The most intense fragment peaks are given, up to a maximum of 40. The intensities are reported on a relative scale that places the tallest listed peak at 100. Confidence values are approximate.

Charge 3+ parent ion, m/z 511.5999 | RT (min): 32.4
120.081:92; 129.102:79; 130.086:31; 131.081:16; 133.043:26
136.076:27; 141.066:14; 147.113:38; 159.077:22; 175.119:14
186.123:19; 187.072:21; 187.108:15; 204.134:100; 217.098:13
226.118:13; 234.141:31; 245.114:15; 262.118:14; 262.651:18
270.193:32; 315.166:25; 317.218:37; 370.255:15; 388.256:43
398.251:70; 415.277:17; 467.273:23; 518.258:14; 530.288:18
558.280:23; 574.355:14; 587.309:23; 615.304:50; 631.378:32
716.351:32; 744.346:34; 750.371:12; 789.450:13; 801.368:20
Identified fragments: 147.113 (y1 +K), 204.134 (y2 +G), 317.218 (y3 +L), 388.256 (y4 +A), 574.355 (y6 +SV), 631.378 (y7 +G), 789.450 (y9 +GT), 270.193 (b2 +RL), 398.251 (b3 +Q), 558.280 (b4 +C[Carbamidomethyl]), 615.304 (b5 +G), 744.346 (b6 +E), 801.368 (b7 +G), 129.102 (y1-18), 130.086 (y1-17), 186.123 (y2-18), 187.108 (y2-17), 370.255 (a3), 530.288 (a4), 587.309 (a5), 716.351 (a6), 131.081 (internal GT-28), 141.066 (internal GT-18), 159.077 (internal GT), 187.072 (internal GE), 315.166 (internal GSVA), 133.043 (imm. C(cam))
Peptide: RLQC[Carbamidomethyl]GEGTGSVALGK [0.99]
Mods: carbamidomethylation on C4
Chemical formula: C62H109N21O22S
Intensity explained: 74%
Bond coverage: 12 of 14
Species: Treponema denticola

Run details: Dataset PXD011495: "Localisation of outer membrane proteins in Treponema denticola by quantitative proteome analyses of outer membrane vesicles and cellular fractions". Derived from Treponema denticola ATCC 35405. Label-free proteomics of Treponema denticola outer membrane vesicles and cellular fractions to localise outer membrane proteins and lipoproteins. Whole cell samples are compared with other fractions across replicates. Sample conditions: strain: ATCC 35405. Digestion was done with trypsin. The data come from Q Exactive.